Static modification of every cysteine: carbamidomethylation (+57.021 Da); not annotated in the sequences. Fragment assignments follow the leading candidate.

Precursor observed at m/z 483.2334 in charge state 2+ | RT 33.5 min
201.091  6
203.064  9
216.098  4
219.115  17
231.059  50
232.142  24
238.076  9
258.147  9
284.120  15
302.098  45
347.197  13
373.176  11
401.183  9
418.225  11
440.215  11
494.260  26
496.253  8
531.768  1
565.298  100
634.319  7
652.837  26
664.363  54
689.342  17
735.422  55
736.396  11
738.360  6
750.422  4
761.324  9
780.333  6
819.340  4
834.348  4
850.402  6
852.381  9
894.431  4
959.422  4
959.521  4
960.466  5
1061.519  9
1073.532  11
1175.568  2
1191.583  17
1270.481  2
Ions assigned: a2+ at 203.064, internal-AF at 219.115, b2+ at 231.059, y2-H2O+ at 258.147, b3+ at 302.098, y3+ at 347.197, y4+ at 494.260, y5+ at 565.298, y6+ at 664.363, b8+ at 819.340
Shortlist:
#1 DDAVAFAEK	confident
Elemental formula: C42H64N10O16
Calculated monoisotopic mass: 964.4502 Da
Precursor mass error: +2.1 ppm
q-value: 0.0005
Observed mass: 964.452 Da
Order not fixed by the main ion series: A7-E8

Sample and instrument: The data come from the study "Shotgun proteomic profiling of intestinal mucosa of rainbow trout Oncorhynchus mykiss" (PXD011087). Sampled organism(s): Oncorhynchus mykiss. Recorded for this sample: material: posterior intestinal mucosa; treatment: Yersinia ruckeri biotype 1 (CSF007-82) bath exposure; time: 3 days post exposure; extract: FASP tryptic digest. Cleaved with trypsin. MS used: TripleTOF 5600.